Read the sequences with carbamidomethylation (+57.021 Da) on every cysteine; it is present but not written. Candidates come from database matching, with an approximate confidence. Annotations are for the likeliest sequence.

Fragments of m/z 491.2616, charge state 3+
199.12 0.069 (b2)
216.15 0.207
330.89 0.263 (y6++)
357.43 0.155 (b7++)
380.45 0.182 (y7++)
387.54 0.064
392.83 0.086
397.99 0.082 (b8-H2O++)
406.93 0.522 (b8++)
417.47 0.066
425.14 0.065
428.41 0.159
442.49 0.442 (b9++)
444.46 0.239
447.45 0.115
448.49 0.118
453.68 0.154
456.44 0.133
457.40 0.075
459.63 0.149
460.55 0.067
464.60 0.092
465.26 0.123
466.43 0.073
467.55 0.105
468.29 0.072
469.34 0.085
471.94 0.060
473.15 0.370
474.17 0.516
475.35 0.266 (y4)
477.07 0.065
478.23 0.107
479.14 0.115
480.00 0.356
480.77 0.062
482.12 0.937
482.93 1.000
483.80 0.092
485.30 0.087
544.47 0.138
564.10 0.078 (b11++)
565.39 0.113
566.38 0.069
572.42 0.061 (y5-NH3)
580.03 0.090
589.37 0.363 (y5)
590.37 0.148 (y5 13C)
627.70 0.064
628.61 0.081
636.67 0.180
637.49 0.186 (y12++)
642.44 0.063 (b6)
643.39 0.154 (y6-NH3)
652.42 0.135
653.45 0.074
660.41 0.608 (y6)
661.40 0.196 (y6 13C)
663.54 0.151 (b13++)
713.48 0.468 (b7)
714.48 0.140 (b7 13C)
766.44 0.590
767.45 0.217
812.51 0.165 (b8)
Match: VVKADEAVANEQAK
Certainty: 0.99
Molecular formula: C62H106N18O23
Theoretical neutral mass: 1470.7678 Da
Precursor error: -3.3 ppm
Explained intensity: 38%
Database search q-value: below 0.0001
Neutral mass: 1470.763 Da
Residues whose order the peaks leave open: K3-E6, Q12-A13

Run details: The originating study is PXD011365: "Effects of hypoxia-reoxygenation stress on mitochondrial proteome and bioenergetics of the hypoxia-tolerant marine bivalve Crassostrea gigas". Sample organism: Magallana gigas. Experimental condition: material: gill mitochondria; extract: phosphoprotein-enriched mitochondrial proteins. Protein digestion was performed with trypsin. Fragment masses are of low resolution, good to about 0.5 m/z.